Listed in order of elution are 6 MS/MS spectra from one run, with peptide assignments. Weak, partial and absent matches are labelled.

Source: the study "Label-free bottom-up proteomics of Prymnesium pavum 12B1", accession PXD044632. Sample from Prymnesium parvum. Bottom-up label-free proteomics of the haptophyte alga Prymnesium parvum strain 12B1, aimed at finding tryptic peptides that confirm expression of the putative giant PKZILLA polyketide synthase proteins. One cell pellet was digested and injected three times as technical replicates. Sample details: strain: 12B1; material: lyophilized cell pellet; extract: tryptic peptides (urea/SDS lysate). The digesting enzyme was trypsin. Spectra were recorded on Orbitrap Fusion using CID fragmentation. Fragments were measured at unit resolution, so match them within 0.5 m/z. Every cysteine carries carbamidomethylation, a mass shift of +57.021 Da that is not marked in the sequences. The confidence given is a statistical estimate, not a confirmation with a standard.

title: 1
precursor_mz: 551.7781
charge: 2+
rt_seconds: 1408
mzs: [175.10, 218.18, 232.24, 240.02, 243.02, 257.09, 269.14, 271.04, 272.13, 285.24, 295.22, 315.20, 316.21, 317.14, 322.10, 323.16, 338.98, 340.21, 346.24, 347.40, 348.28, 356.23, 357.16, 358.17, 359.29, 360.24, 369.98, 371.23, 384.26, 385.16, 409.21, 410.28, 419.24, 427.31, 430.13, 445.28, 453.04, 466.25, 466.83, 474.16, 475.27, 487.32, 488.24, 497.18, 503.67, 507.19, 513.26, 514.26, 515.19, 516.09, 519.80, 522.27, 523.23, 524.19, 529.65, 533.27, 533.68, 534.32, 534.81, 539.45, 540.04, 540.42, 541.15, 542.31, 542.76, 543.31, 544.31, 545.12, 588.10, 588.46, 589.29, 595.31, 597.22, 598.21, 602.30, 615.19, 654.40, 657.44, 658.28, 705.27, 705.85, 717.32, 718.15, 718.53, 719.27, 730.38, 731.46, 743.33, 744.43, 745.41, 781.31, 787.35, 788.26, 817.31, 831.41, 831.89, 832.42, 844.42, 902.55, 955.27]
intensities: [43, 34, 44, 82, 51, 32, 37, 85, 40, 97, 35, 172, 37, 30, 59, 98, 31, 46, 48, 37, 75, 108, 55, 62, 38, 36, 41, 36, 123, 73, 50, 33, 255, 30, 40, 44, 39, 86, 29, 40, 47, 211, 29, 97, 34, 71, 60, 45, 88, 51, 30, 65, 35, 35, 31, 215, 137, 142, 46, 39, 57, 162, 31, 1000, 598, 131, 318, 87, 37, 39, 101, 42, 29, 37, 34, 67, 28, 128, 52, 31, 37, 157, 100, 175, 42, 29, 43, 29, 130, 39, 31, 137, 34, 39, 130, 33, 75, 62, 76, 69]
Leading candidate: AGAASSIGGDPAK as its M+1 isotope (confidence 99%)
Elemental formula: C45H76N14O18
Monoisotopic mass: 1100.5462 Da
Peak identities: y2 218.18, b4 271.04, y3 315.20, b5-H2O 340.21, b5 358.17, b6-H2O 427.31, b6 445.28, y5 487.32, y5 isotope 488.24, prec-H2O++ 542.31, y6 544.31, y6 isotope 545.12, b9-H2O 654.40, y7 657.44, y7 isotope 658.28, y8 744.43, y8 isotope 745.41, b10 787.35, b10 isotope 788.26, y9 831.41, y10 902.55

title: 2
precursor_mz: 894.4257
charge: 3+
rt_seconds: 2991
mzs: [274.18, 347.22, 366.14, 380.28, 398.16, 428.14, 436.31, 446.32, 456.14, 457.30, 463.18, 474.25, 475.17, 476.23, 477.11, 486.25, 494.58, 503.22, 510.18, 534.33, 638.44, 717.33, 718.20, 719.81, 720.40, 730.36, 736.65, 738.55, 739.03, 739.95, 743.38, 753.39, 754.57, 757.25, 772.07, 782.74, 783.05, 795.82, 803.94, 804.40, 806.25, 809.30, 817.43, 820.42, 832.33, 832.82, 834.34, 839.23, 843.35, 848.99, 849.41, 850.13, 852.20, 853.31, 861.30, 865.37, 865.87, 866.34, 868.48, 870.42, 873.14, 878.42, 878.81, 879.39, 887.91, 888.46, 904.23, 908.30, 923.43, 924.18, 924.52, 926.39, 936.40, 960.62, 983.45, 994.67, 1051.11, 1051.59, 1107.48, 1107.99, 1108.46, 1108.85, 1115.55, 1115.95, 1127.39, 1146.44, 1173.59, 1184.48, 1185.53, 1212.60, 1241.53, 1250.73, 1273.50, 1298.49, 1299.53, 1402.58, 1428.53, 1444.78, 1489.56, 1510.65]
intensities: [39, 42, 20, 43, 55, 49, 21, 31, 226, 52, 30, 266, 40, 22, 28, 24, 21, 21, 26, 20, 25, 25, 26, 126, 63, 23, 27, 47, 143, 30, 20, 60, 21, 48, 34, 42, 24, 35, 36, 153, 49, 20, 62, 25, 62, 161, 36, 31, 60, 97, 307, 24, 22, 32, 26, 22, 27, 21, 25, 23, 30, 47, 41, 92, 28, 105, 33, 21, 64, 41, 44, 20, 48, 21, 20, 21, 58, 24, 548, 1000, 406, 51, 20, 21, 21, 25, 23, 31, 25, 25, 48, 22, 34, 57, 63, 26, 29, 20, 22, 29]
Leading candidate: YMASSFKDSRNAAGGTFGTFGHTLR as its M+2 isotope (confidence 45%)
Peak identities: b3 366.14, y6 730.36, y8-H2O 870.42, y8 888.46, b10 1173.59, y12 1250.73

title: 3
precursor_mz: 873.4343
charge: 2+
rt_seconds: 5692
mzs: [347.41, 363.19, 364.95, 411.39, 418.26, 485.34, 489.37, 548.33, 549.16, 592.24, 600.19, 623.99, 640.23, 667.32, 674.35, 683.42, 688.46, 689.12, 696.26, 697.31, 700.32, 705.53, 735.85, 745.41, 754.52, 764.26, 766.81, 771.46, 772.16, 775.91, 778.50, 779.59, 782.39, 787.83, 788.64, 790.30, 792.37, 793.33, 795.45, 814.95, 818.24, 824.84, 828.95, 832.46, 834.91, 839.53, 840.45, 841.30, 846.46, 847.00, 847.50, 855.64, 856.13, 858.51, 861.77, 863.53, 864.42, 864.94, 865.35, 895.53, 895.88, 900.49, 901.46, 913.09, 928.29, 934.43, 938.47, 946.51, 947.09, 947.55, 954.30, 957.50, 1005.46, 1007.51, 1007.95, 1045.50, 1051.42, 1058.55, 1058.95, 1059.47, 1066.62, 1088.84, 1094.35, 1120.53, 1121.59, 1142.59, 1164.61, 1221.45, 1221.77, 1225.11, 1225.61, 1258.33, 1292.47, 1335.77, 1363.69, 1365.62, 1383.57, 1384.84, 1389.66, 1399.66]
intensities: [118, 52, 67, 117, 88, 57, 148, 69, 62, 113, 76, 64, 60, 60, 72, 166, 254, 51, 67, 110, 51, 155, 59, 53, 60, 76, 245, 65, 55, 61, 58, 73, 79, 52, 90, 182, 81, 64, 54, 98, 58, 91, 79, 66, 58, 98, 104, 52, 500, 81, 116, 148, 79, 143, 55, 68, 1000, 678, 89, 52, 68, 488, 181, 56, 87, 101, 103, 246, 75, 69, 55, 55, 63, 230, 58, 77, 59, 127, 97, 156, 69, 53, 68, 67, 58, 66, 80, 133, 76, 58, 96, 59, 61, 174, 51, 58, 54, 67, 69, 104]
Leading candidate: [Formyl]-VLGINYGTPEGQAAAEK (confidence 85%)
Elemental formula: C76H120N20O27
Monoisotopic mass: 1744.8632 Da
Precursor mass error: -5.2 ppm
Peak identities: y3 347.41, b4 411.39, y4 418.26, y5 489.37, y7 674.35, b6 688.46, b7 745.41, b8 846.46, prec-H2O++ 864.42, y9 900.49, y9 isotope 901.46, y11 1058.55, y13 1335.77, b14 1399.66

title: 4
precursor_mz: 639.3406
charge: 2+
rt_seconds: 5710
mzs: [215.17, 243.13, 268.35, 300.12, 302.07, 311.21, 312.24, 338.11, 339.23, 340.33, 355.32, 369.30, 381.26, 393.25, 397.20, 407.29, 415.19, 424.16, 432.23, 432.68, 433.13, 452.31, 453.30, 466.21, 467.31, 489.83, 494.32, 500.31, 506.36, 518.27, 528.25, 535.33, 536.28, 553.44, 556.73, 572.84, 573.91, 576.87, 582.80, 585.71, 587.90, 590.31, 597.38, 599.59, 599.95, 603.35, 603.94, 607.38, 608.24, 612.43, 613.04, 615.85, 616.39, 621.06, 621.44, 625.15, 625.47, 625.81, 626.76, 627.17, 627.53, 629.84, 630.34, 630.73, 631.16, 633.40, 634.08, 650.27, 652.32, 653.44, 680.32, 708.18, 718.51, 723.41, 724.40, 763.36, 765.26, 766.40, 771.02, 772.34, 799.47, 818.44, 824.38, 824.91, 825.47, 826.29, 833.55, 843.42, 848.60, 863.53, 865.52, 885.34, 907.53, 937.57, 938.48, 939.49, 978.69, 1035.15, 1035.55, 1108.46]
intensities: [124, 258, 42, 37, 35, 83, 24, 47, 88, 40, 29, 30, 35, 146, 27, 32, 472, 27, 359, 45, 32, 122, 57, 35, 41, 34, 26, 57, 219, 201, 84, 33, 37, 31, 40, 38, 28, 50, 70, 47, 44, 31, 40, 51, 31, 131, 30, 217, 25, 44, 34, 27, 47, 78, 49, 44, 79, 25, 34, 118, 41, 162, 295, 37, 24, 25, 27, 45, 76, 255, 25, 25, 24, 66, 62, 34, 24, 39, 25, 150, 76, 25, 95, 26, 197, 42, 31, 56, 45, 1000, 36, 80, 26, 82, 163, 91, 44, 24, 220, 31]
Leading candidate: APGLLTAWQ[Deamidated]YR as its M+1 isotope (confidence 45%)
Peak identities: a4 311.21, y2 338.11, b4 339.23, b5 452.31, y3 467.31, b6-H2O 535.33, b6 553.44, y10++ 603.35, prec-H2O++ 629.84, y4 653.44, y6 825.47, y6 isotope 826.29, y7 938.48

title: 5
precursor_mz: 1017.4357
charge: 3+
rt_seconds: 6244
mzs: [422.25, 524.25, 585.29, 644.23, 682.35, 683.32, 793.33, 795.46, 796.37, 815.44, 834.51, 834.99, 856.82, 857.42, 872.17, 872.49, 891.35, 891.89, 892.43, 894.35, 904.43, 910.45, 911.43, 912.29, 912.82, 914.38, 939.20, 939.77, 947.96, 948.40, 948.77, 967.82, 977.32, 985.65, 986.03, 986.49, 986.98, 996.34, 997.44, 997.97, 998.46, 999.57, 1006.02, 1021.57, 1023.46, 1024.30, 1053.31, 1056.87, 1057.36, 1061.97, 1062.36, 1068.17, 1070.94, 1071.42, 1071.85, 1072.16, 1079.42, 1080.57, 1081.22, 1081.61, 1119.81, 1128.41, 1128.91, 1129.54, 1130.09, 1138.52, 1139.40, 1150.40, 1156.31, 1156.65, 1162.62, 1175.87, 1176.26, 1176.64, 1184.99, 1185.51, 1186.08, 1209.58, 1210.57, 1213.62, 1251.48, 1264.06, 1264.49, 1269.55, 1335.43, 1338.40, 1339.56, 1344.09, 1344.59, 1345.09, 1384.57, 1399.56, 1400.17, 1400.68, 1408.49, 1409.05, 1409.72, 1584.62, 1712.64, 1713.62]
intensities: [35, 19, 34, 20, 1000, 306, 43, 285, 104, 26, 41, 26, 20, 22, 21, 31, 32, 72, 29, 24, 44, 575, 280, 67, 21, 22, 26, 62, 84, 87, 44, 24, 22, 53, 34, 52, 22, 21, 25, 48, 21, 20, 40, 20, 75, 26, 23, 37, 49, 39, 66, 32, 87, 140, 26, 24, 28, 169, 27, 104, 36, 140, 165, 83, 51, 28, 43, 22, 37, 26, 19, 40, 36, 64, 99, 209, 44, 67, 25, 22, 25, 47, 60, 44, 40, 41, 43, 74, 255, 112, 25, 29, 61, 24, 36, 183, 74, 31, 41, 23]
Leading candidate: SFECD[Dehydrated]GDTYVLDKAEEEGIDLPYSCR (confidence 45%); or SFECDGD[Dehydrated]TYVLDKAEEEGIDLPYSCR (confidence 45%)
The peaks do not settle the modification site.
Peak identities (best match): y3 422.25, b4 524.25, y4 585.29, y5 682.35, y5 isotope 683.32, b7 793.33, y6 795.46, y6 isotope 796.37, b8 894.35, y7 910.45, y7 isotope 911.43, y16++ 948.40, b17++ 986.03, y8 1023.46, y8 isotope 1024.30, b9 1057.36, b19++ 1071.42, y9 1080.57, b20++ 1128.91, b21++ 1185.51, y10 1209.58, y10 isotope 1210.57, y22++ 1264.06, b11 1269.55, y23++ 1344.09, b12 1384.57, y24++ 1409.05

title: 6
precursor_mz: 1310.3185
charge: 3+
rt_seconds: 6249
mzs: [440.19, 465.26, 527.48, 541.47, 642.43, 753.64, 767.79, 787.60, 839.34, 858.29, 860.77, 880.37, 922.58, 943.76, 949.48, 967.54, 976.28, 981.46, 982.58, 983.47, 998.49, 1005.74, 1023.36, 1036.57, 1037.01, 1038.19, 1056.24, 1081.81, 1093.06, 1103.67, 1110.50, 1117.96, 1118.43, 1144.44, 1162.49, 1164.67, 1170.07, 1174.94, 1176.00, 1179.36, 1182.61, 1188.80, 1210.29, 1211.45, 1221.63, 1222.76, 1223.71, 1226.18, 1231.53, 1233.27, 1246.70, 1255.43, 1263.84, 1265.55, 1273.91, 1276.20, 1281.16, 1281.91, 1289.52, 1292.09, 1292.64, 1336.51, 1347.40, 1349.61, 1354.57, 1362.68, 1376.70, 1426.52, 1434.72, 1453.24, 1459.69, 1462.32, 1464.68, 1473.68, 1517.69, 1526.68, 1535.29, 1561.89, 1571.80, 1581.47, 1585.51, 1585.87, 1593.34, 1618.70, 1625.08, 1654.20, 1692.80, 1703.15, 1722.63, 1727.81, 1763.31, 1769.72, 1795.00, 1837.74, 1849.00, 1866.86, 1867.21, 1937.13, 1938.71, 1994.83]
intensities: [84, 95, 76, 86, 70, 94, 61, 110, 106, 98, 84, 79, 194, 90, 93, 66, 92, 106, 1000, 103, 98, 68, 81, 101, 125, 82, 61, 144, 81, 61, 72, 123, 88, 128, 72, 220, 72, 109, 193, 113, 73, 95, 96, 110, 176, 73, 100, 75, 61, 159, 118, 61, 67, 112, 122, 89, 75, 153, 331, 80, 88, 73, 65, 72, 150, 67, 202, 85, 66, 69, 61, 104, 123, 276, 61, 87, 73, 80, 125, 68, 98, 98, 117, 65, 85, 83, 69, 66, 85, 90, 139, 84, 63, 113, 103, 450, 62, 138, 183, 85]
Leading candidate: LLTDQLSSLHLNM[Oxidation]LGEVNPNPEDAQTVPSGAQAAGAPR as its M+1 isotope (confidence 55%)
Peak identities: y12++ 541.47, y20++ 967.54, y11 982.58, y11 isotope 983.47, y12 1081.81, b20++ 1103.67, y13-H2O 1164.67, y13 1182.61, b11 1221.63, b11 isotope 1222.76, y25++ 1223.71, y14-H2O 1292.64, y27++ 1354.57, b13-H2O or b27-H2O++ 1464.68, b27++ 1473.68, b30-H2O++ 1585.51